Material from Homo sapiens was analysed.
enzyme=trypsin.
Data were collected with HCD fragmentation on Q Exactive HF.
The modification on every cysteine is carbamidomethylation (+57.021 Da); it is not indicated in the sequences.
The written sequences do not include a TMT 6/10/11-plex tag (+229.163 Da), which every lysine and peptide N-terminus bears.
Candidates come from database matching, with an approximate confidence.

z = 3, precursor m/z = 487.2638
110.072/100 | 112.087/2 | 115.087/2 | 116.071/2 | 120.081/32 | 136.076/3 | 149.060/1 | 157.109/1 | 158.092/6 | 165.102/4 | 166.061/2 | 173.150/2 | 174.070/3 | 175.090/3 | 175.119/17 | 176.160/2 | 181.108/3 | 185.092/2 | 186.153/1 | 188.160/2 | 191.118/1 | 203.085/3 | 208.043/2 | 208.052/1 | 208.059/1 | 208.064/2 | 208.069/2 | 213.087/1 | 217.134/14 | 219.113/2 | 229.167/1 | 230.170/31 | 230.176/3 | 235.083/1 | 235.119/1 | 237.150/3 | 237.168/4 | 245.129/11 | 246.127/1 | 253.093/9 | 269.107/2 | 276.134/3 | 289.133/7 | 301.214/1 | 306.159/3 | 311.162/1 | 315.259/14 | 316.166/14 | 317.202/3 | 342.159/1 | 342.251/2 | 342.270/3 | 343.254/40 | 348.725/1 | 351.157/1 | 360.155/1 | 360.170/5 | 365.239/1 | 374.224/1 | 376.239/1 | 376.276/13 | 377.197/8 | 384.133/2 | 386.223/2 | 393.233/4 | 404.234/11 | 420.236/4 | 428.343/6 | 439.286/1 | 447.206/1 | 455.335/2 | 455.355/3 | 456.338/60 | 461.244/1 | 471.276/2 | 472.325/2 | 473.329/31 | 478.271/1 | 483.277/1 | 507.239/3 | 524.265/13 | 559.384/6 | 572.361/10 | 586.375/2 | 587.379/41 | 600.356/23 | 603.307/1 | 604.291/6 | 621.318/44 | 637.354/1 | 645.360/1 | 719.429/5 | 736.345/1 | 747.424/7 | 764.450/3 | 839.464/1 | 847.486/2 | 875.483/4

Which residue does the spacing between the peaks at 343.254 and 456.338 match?
Observed 113.084, residue mass 113.084, matched to leucine or isoleucine (L/I).

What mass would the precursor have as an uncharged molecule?
Multiplying (m/z − 1.00728) by 3 gives a neutral mass of 1458.770 Da.

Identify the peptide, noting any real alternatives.
IIMHDPFAMR - very strong

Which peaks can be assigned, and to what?
imm H (110.072) | b2 (456.338) | y5 (621.318) | b3 (587.379) | b1 (343.254) | imm F (120.081) | cleaved tag (230.170) | y1 (175.119) | PF-CO internal (217.134) | a1 (315.259) | PFA internal (316.166) | y4 (524.265) | PF internal (245.129) | HD internal (253.093) | y3 (377.197) | y2-NH3 (289.133) | a2 (428.343) | a3 (559.384) | y1-NH3 (158.092) | y5-NH3 (604.291) | y3-NH3 (360.170) | b5++ (420.236) | AM-CO internal (175.090) | y2 (306.159) | AM internal (203.085) | y4-NH3 (507.239) | MH internal (269.107) | FA internal (219.113) | MHD internal (384.133) | DP-CO internal (185.092) | imm R-NH3 (112.087) | y5++ (311.162) | PFAM internal (447.206) | DPF internal (360.155) | DP internal (213.087) | b5 (839.464) | FA-CO internal (191.118) | y1-H2O (157.109) | y6 (736.345)

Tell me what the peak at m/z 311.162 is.
That peak, m/z 311.162, is y5++: the last 5 residues (PFAMR), charge 2+.

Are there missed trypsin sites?
None present.